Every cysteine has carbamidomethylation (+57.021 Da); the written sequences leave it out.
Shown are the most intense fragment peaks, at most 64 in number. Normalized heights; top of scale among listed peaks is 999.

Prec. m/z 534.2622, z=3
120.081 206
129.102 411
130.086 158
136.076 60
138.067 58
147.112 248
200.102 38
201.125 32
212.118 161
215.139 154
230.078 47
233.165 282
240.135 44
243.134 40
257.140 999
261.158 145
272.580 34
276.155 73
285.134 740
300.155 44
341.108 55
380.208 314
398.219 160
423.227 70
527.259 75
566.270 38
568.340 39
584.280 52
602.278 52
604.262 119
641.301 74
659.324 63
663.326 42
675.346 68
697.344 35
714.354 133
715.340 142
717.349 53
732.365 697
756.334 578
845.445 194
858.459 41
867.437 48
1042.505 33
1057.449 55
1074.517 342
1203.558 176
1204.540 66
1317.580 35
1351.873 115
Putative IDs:
  HFIEGGDLGNREEK [0.99]
Chemical formula: C68H105N21O24; Backbone bonds with an ion: 10 of 13; Stretches of unproven order: H1-F2, N10-E12
Assigned peaks: [(120.081, "Imm-F"), (129.102, "y1-H2O"), (130.086, "y1-NH3"), (147.112, "y1"), (215.139, "IE-CO internal"), (230.078, "GGD internal"), (233.165, "FI-CO internal"), (243.134, "IE internal"), (257.140, "a2"), (261.158, "FI internal"), (276.155, "y2"), (285.134, "b2"), (300.155, "IEG internal"), (380.208, "b3-H2O"), (398.219, "b3"), (423.227, "y7(2+)"), (527.259, "b4"), (566.270, "b5-H2O"), (584.280, "b5"), (602.278, "y11(2+)"), (641.301, "b6"), (675.346, "y5"), (714.354, "y6-H2O"), (715.340, "y6-NH3"), (732.365, "y6"), (756.334, "b7"), (845.445, "y7"), (1074.517, "y10"), (1203.558, "y11")]

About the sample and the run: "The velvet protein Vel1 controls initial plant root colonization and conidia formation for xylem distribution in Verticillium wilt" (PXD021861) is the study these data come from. The biological source of the sample is Verticillium dahliae JR2. Experimental condition: strain: JR2; material: mycelium; medium: potato dextrose medium; time: 72 h growth; extract: GFP-Trap affinity pull-down. The enzyme used for digestion was trypsin. Measured on Q Exactive HF. Fragment m/z values are singly charged equivalents where a charge could be assigned, and as recorded otherwise.